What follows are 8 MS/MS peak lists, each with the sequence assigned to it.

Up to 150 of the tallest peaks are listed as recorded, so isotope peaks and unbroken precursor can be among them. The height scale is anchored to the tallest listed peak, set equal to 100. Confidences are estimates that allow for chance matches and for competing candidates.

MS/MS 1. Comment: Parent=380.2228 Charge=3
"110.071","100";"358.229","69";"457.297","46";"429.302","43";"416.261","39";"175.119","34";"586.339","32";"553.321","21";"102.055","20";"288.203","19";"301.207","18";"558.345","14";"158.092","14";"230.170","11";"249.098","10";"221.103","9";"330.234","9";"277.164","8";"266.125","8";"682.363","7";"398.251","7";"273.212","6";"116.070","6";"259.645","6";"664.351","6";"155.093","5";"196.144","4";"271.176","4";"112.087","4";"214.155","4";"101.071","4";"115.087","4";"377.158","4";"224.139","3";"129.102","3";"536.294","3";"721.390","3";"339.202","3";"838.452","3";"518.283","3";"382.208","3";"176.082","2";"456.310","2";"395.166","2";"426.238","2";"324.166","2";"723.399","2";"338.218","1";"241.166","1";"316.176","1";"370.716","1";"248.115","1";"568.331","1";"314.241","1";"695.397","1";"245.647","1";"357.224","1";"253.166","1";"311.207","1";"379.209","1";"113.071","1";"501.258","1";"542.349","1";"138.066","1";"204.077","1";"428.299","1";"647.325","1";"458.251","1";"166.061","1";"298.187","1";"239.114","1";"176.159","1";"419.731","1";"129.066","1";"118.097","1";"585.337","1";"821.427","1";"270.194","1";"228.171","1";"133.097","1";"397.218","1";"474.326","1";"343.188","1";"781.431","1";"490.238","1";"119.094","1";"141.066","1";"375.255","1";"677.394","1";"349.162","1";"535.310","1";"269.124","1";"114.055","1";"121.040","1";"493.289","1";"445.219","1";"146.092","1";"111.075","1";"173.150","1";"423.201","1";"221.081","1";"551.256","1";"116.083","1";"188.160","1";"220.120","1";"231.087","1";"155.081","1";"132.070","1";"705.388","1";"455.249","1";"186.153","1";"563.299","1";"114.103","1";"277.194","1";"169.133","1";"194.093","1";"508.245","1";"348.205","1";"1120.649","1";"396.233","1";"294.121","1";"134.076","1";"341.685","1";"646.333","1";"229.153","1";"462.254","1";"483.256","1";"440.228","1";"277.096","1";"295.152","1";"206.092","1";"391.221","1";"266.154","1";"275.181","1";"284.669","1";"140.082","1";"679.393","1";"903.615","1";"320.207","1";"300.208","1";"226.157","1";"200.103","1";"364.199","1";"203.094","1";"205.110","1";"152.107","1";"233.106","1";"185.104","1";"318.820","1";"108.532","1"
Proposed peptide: (+229.16)-AGVEHQLR
How sure: 0.99
Elemental formula: C46[13C]4H84N15[15N]O14; Monoisotopic mass: 1137.6457 Da; Precursor error: +0.7 ppm; Stretches of unproven order: none
Identified fragments:
m/z 110.071: imm(H)
m/z 358.229: b2
m/z 457.297: b3
m/z 429.302: a3
m/z 416.261: y3
m/z 175.119: y1
m/z 586.339: b4
m/z 553.321: y4
m/z 102.055: imm(E)
m/z 288.203: y2
m/z 301.207: b1
m/z 558.345: a4
m/z 158.092: y1-NH3
m/z 230.170: whole tag
m/z 330.234: a2
m/z 277.164: y4++
m/z 266.125: HQ internal
m/z 682.363: y5
m/z 398.251: y3-H2O
m/z 273.212: a1
m/z 664.351: y5-H2O
m/z 271.176: y2-NH3
m/z 112.087: imm(R-NH3)
m/z 101.071: imm(Q)
m/z 377.158: EHQ-H2O internal
m/z 536.294: y4-NH3
m/z 838.452: y7
m/z 395.166: EHQ internal
m/z 723.399: b5
m/z 568.331: b4-H2O
m/z 379.209: HQL internal
m/z 419.731: y7++
m/z 821.427: y7-NH3
m/z 270.194: y2-H2O
m/z 781.431: y6
m/z 535.310: y4-H2O
m/z 111.075: imm(H) iso1
m/z 423.201: GVEH internal
m/z 705.388: b5-H2O
m/z 341.685: y5++
m/z 391.221: y6++

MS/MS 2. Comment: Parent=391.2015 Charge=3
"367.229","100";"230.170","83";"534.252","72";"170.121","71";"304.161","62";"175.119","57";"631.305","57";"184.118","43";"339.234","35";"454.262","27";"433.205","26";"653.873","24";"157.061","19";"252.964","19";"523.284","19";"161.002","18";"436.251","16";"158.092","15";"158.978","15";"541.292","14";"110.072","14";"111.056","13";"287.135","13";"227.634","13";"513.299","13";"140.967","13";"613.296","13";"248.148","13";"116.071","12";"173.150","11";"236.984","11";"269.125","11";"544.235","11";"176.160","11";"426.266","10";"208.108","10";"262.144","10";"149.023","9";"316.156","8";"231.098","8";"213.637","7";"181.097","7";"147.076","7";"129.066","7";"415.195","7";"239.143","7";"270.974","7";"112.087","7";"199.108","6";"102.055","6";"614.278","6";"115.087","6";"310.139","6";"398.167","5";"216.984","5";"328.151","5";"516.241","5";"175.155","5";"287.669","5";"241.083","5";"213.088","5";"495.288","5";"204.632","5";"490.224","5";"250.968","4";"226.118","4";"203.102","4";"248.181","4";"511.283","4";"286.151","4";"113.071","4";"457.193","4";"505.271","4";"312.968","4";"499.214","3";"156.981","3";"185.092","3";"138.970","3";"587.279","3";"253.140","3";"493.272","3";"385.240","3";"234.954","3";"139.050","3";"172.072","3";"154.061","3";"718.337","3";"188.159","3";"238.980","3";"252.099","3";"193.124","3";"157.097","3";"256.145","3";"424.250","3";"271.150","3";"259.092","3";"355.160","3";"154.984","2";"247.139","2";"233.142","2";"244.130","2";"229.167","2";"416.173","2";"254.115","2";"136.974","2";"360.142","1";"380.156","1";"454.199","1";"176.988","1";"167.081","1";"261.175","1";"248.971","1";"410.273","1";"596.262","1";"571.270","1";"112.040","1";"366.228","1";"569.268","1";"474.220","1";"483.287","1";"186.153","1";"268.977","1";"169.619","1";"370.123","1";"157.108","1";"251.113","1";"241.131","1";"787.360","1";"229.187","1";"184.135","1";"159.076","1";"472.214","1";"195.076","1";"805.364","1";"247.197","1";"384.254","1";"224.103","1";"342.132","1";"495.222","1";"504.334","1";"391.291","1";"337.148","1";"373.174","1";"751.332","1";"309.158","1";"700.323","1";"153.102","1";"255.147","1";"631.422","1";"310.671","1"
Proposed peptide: (+229.16)-HSSPTEER
How sure: 0.99
Elemental formula: C45[13C]4H79N14[15N]O18; Monoisotopic mass: 1170.5832 Da; Precursor error: -0.5 ppm; Stretches of unproven order: none
Identified fragments:
m/z 367.229: b1
m/z 230.170: whole tag
m/z 534.252: y4
m/z 304.161: y2
m/z 175.119: y1
m/z 631.305: y5
m/z 184.118: b1++
m/z 339.234: a1
m/z 454.262: b2
m/z 433.205: y3
m/z 523.284: b3-H2O
m/z 436.251: b2-H2O
m/z 158.092: y1-NH3
m/z 541.292: b3
m/z 110.072: imm(H)
m/z 287.135: y2-NH3
m/z 227.634: b2++
m/z 513.299: a3
m/z 613.296: y5-H2O
m/z 426.266: a2
m/z 262.144: b3-H2O++
m/z 316.156: y5++
m/z 231.098: TE internal
m/z 181.097: PT-H2O internal
m/z 415.195: y3-H2O
m/z 112.087: imm(R-NH3)
m/z 199.108: PT internal
m/z 102.055: imm(E)
m/z 614.278: y5-NH3
m/z 310.139: PTE-H2O internal
m/z 328.151: PTE internal
m/z 516.241: y4-H2O
m/z 241.083: EE-H2O internal
m/z 213.088: TE-H2O internal
m/z 203.102: TE-CO internal
m/z 286.151: y2-H2O
m/z 457.193: PTEE internal
m/z 185.092: SP internal
m/z 718.337: y6
m/z 157.097: SP-CO internal
m/z 271.150: b3++
m/z 259.092: EE internal
m/z 416.173: y3-NH3
m/z 360.142: TEE internal
m/z 167.081: SP-H2O internal
m/z 157.108: y1-H2O
m/z 787.360: y7-H2O
m/z 805.364: y7
m/z 342.132: TEE-H2O internal
m/z 373.174: SSPT internal
m/z 700.323: y6-H2O
m/z 310.671: b4-H2O++

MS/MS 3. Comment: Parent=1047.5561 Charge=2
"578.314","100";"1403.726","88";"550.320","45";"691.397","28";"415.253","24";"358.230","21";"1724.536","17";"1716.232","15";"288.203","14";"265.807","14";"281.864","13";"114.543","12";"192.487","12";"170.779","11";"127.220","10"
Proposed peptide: (+229.16)-QGYLPPEFTAGLSSELR
How sure: 0.90
Elemental formula: C92[13C]4H149N22[15N]O29; Monoisotopic mass: 2093.0996 Da; Precursor error: -0.9 ppm; Stretches of unproven order: P5-E15, L16-R17
Identified fragments:
m/z 578.314: b3
m/z 1403.726: y13
m/z 550.320: a3
m/z 691.397: b4
m/z 415.253: b2
m/z 358.230: b1
m/z 288.203: y2

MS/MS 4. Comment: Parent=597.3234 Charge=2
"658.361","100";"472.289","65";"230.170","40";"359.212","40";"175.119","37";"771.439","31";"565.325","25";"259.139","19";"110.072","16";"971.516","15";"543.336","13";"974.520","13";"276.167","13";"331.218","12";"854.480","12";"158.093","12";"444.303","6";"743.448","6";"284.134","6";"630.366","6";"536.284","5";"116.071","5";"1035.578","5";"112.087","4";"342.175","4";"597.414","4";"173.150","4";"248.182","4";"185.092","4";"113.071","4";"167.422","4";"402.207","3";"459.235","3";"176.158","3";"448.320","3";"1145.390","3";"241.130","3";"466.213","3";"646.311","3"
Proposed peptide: (+229.16)-ELADLM(+15.99)TR
How sure: 0.99
Elemental formula: C47[13C]4H89N12[15N]O17S; Monoisotopic mass: 1192.6325 Da; Precursor error: -0.2 ppm; Stretches of unproven order: none
Identified fragments:
m/z 658.361: b4
m/z 472.289: b2
m/z 230.170: whole tag
m/z 359.212: b1
m/z 175.119: y1
m/z 771.439: b5
m/z 565.325: precursor-CH4SO++
m/z 259.139: y2-NH3
m/z 543.336: b3
m/z 276.167: y2
m/z 331.218: a1
m/z 854.480: b6-CH4SO
m/z 158.093: y1-NH3
m/z 444.303: a2
m/z 743.448: a5
m/z 630.366: a4
m/z 536.284: y4
m/z 112.087: imm(R-NH3)

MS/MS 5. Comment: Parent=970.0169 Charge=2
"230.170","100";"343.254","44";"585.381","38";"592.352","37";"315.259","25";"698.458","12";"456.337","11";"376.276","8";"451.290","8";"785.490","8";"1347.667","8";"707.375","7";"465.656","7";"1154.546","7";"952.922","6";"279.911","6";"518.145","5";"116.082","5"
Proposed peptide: (+229.16)-ILELSGSSSEDSEK(+229.16)
How sure: 0.99
Elemental formula: C76[13C]8H141N17[15N]2O32; Monoisotopic mass: 1938.0199 Da; Precursor error: -0.3 ppm; Stretches of unproven order: G6-E10, S12-E13
Identified fragments:
m/z 230.170: whole tag
m/z 343.254: b1
m/z 585.381: b3
m/z 592.352: y3
m/z 315.259: a1
m/z 698.458: b4
m/z 456.337: b2
m/z 376.276: y1
m/z 785.490: b5
m/z 1347.667: b11
m/z 707.375: y4
m/z 1154.546: y9

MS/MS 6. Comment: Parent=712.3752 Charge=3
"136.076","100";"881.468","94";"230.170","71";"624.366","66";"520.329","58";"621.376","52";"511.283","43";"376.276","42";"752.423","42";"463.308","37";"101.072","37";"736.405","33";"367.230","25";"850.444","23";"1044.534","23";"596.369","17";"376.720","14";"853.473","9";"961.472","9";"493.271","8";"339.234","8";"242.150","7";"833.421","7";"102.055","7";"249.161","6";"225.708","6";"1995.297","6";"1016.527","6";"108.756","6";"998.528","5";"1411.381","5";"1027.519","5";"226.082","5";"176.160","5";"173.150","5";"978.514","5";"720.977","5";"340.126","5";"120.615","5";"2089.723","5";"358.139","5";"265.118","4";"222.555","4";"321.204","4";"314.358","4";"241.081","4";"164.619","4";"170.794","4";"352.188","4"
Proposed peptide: (+229.16)-HGSLQEYLQNDTGSK(+229.16)
How sure: 0.99
Elemental formula: C86[13C]8H149N23[15N]2O31; Monoisotopic mass: 2134.1060 Da; Precursor error: -1.1 ppm; Stretches of unproven order: G2-S3
Identified fragments:
m/z 136.076: imm(Y)
m/z 881.468: b6
m/z 230.170: whole tag
m/z 624.366: b4
m/z 520.329: y3
m/z 621.376: y4
m/z 511.283: b3
m/z 376.276: y1
m/z 752.423: b5
m/z 463.308: y2
m/z 101.072: imm(Q)
m/z 736.405: y5
m/z 367.230: b1
m/z 850.444: y6
m/z 1044.534: b7
m/z 596.369: a4
m/z 376.720: b5++
m/z 853.473: a6
m/z 961.472: y7-NH3
m/z 493.271: b3-H2O
m/z 339.234: a1
m/z 242.150: LQ internal
m/z 833.421: y6-NH3
m/z 102.055: imm(E)
m/z 978.514: y7
m/z 358.139: QND internal

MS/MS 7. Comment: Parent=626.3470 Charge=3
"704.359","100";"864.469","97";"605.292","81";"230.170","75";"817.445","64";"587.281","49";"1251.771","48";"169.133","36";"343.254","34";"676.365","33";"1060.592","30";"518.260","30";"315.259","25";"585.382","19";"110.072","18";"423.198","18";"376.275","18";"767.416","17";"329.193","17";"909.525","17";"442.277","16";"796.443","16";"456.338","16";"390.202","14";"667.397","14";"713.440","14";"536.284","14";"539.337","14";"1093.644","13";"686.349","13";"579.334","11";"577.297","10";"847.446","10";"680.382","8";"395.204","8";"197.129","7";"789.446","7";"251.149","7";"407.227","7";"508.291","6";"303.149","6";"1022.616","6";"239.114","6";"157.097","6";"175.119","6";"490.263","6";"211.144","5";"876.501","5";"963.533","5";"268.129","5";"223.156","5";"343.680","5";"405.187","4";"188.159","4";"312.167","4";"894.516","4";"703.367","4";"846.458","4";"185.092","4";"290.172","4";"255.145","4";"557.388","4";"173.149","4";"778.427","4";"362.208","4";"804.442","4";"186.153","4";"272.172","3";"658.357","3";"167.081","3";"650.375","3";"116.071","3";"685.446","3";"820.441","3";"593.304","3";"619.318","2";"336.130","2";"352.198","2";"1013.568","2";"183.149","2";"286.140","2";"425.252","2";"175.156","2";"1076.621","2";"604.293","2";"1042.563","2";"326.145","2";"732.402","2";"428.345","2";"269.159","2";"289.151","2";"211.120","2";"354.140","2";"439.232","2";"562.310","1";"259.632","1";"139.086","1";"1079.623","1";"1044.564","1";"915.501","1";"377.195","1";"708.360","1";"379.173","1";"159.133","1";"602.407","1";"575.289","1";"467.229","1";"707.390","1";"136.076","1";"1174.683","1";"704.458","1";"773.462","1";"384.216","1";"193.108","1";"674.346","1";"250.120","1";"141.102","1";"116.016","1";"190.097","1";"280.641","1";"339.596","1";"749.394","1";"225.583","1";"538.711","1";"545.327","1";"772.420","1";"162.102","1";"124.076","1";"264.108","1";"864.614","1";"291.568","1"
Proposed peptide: (+229.16)-C(+57.02)QSVLPVPSTHIGPR
How sure: 0.99
Elemental formula: C79[13C]4H138N23[15N]O23S; Monoisotopic mass: 1876.0192 Da; Precursor error: -0.0 ppm; Stretches of unproven order: none
Identified fragments:
m/z 704.359: b4
m/z 864.469: y8
m/z 605.292: b3
m/z 230.170: whole tag
m/z 817.445: b5
m/z 587.281: b3-H2O
m/z 169.133: PV-CO internal
m/z 676.365: a4
m/z 1060.592: y10
m/z 518.260: b2
m/z 110.072: imm(H)
m/z 423.198: PSTH internal
m/z 767.416: y7
m/z 329.193: y3
m/z 442.277: y4
m/z 390.202: b1
m/z 536.284: PSTHI internal
m/z 686.349: b4-H2O
m/z 579.334: y5
m/z 577.297: a3
m/z 847.446: y8-NH3
m/z 680.382: y6
m/z 197.129: PV internal
m/z 789.446: a5
m/z 251.149: HI internal
m/z 239.114: TH internal
m/z 157.097: PS-CO internal
m/z 175.119: y1
m/z 490.263: a2
m/z 211.144: LP internal
m/z 963.533: y9
m/z 268.129: PST-H2O internal
m/z 223.156: HI-CO internal
m/z 312.167: y3-NH3
m/z 846.458: y8-H2O
m/z 185.092: PS internal
m/z 290.172: y5++
m/z 255.145: y2-NH3
m/z 362.208: a1
m/z 272.172: y2
m/z 167.081: PS-H2O internal
m/z 593.304: PSTHIG internal
m/z 619.318: PVPSTH internal
m/z 352.198: THI internal
m/z 1013.568: b7
m/z 183.149: LP-CO internal
m/z 286.140: PST internal
m/z 425.252: y4-NH3
m/z 326.145: STH internal
m/z 211.120: TH-CO internal
m/z 439.232: STHI internal
m/z 562.310: y5-NH3

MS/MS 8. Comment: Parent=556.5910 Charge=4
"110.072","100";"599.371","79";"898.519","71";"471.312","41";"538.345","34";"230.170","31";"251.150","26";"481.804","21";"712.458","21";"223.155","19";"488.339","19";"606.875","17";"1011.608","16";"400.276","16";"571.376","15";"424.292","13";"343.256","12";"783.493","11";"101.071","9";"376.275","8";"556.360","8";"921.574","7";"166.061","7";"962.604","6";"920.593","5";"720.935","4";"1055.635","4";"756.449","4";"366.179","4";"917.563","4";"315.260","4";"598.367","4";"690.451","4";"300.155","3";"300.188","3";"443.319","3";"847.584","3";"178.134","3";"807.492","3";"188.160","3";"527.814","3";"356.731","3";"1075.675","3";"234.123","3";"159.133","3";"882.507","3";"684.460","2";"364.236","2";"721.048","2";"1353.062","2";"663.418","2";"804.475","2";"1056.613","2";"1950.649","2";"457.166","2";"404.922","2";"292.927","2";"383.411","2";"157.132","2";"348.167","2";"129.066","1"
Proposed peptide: (+229.16)-LGAQLADLHLDNK(+229.16)K(+229.16)
How sure: 0.99
Elemental formula: C91[13C]12H174N23[15N]3O27; Monoisotopic mass: 2222.3355 Da; Precursor error: -0.3 ppm; Stretches of unproven order: N12-K13
Identified fragments:
m/z 110.072: imm(H)
m/z 599.371: b4
m/z 898.519: b7
m/z 471.312: b3
m/z 538.345: y5++
m/z 230.170: whole tag
m/z 251.150: LH internal
m/z 481.804: y4++
m/z 712.458: b5
m/z 223.155: LH-CO internal
m/z 606.875: y6++
m/z 1011.608: b8
m/z 400.276: b2
m/z 571.376: a4
m/z 424.292: y3++
m/z 343.256: b1
m/z 783.493: b6
m/z 101.071: imm(Q)
m/z 376.275: y1
m/z 962.604: y4
m/z 720.935: y8++
m/z 756.449: y9++
m/z 366.179: DLH internal
m/z 315.260: a1
m/z 598.367: y6-NH3++
m/z 300.155: LAD internal
m/z 443.319: a3
m/z 847.584: y3
m/z 1075.675: y5
m/z 684.460: a5
m/z 364.236: LHL internal
m/z 663.418: y7++
m/z 804.475: y10-NH3++
m/z 404.922: y6+++
m/z 129.066: GA internal

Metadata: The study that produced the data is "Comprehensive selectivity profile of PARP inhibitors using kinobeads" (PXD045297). Sampled organism(s): Homo sapiens. Lysate mix (HEK293, K-562, placenta, HepG2) incubated with kinobeads and inhibitor dose series (30 uM start, 5-fold dilution); TMT labelled, no offline fractionation, Orbitrap LC-MS/MS. Digest: trypsin.